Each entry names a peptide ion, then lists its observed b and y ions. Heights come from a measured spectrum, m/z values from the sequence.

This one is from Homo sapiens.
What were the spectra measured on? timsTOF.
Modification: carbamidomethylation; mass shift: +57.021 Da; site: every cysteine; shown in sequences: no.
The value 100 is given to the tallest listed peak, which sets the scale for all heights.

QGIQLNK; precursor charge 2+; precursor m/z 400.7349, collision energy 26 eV
{261.156, 92.1%} [y2]; {299.171, 100.0%} [b3]; {374.240, 77.9%} [y3]; {427.230, 75.6%} [b4]
{502.298, 84.2%} [y4]; {615.382, 77.9%} [y5]; {672.404, 39.4%} [y6]

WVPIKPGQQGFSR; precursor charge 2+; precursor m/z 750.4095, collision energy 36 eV
{286.155, 27.3%} [b2]; {383.208, 38.5%} [b3]; {496.292, 64.6%} [b4]; {594.299, 34.8%} [y5]
{624.387, 31.1%} [b5]; {779.379, 23.0%} [y7]; {876.432, 100.0%} [y8]; {1004.527, 41.6%} [y9]
{1117.611, 55.9%} [y10]; {1214.664, 33.5%} [y11]

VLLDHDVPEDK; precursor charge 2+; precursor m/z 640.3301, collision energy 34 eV
{262.140, 85.9%} [y2]; {488.235, 100.0%} [y4]; {693.357, 50.8%} [b6]; {702.330, 43.8%} [y6]
{792.425, 79.7%} [b7]; {954.416, 21.1%} [y8]; {1018.520, 28.9%} [b9]; {1067.500, 52.3%} [y9]

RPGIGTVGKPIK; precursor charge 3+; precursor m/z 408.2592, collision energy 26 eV
{311.183, 73.0%} [b3]; {357.250, 66.9%} [y3]; {481.288, 87.0%} [b5]; {482.290, 100.0%} [b10²⁺]
{485.345, 39.1%} [y4]; {542.366, 37.4%} [y5]; {582.336, 61.7%} [b6]; {641.434, 60.9%} [y6]
{681.404, 56.5%} [b7]; {742.482, 52.2%} [y7]; {866.521, 34.8%} [b9]

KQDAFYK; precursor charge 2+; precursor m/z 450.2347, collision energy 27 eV
{310.176, 58.3%} [y2]; {443.225, 100.0%} [b4]; {457.245, 37.6%} [y3]; {528.282, 58.3%} [y4]
{590.293, 45.3%} [b5]; {643.309, 85.3%} [y5]; {753.357, 48.8%} [b6]; {771.367, 91.2%} [y6]